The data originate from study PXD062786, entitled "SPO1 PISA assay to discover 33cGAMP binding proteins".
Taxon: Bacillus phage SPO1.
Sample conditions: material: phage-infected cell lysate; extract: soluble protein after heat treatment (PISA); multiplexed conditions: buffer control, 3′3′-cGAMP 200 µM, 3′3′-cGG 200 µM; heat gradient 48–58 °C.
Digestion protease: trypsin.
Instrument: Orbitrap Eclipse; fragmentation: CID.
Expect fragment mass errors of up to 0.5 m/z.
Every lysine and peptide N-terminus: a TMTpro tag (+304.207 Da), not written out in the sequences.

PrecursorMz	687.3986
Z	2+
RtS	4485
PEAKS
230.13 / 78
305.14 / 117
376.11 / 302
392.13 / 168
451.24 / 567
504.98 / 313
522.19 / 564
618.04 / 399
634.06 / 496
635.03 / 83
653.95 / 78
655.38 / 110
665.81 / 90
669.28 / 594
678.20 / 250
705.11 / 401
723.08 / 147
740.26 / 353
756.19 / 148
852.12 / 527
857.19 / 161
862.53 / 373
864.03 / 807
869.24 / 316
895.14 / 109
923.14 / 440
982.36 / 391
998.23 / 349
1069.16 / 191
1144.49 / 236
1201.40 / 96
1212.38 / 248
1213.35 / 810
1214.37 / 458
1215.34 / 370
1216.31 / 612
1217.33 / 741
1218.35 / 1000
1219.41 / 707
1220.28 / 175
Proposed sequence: AEEAFAK (0.99)
Elemental formula: C50[13C]14H102N10[15N]4O18
Mass error: -1.5 ppm
Explained intensity: 40%
Backbone bonds with an ion: 6 of 6
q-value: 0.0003
Measured neutral mass: 1372.783 Da
Annotated peaks: 669.28 = y3, 451.24 = y1, 522.19 = y2, 852.12 = b5, 634.06 = b3, 923.14 = b6, 705.11 = b4, 740.26 = y4, 998.23 = y6, 869.24 = y5, 504.98 = b2, 376.11 = b1, 678.20 = precursor-H2O²⁺, 723.08 = y4-NH3, 635.03 = b3 M+1